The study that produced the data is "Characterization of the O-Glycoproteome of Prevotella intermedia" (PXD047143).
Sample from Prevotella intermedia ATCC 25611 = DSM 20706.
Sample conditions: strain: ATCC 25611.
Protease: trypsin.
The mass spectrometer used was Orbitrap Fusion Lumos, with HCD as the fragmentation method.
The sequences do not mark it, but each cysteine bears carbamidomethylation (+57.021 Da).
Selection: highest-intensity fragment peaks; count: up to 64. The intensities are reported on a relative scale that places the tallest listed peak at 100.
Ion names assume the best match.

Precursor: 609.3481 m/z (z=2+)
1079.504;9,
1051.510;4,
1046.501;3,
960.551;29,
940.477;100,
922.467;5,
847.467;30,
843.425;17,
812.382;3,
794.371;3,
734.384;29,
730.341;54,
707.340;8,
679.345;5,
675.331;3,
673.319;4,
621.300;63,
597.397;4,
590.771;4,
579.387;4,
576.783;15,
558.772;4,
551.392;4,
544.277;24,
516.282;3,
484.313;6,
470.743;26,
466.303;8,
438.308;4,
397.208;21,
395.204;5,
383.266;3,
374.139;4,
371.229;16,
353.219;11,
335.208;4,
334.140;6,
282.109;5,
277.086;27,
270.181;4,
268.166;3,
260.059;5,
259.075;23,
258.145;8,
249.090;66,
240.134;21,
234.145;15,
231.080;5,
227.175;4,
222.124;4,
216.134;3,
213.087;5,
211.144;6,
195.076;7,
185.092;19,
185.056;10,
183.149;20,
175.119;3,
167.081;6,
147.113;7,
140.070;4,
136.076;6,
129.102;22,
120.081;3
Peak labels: 175.119 y1 +R, 395.204 y3 +YG, 621.300 y5 +PE, 734.384 y6 +L, 847.467 y7 +L, 960.551 y8 +L, 258.145 b2 +EK, 371.229 b3 +L, 484.313 b4 +L, 597.397 b5 +L, 240.134 b2-18, 353.219 b3-18, 466.303 b4-18, 579.387 b5-18, 136.076 Imm-Y
What it could be:
  EKLLLPEYGR (99%)
Chemical formula: C56H92N14O16; Error: +0.1 ppm; Intensity explained: 28%; Cleavages seen: 6 of 9; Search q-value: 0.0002; Precursor neutral mass: 1216.682 Da; Order taken from the database: E1-K2, P6-E7, Y8-G9
Likely interfering peptide: M(+15.99)EPIGEFYSK (2+, m/z 608.78): 147.113 y1, 234.145 y2, 277.086 b2, 374.139 b3, 397.208 y3, 544.277 y4, 673.319 y5, 730.341 y6, 843.425 y7, 940.477 y8